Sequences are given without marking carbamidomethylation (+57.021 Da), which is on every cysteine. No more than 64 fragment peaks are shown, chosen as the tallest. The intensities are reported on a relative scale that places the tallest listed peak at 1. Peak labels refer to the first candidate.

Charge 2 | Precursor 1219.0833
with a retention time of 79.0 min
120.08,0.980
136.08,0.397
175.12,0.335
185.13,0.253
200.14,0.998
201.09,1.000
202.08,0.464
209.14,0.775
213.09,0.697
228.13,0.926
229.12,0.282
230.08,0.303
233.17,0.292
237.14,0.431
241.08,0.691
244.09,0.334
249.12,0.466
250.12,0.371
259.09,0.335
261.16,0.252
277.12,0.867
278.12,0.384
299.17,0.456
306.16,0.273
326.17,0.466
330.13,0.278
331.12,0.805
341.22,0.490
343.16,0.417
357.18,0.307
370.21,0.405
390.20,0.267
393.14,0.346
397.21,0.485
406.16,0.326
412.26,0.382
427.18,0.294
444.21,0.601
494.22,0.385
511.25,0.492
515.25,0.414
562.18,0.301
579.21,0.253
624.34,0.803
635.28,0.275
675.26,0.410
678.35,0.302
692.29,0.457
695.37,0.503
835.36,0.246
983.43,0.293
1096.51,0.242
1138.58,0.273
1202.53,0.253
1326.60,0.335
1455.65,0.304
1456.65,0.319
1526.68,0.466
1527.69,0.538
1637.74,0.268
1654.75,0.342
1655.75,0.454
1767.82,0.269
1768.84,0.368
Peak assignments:
m/z 229.12: b2
m/z 343.16: b3
m/z 692.29: b6
m/z 1202.53: b11
m/z 201.09: y2-H2O
m/z 330.13: y3-H2O
m/z 675.26: b6-NH3
m/z 120.08: immonium F
m/z 136.08: immonium Y
Best match: LDNYDAPDIANIAISNELFEEA
ID confidence: tentative, 60%
Alternative assignments: none of these (tentative, 40%)
Observed mass: 2436.152 Da

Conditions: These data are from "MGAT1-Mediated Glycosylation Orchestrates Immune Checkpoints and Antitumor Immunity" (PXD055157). The sample material stems from Homo sapiens. Protease: trypsin. How were the spectra acquired? On Q Exactive Plus, using HCD.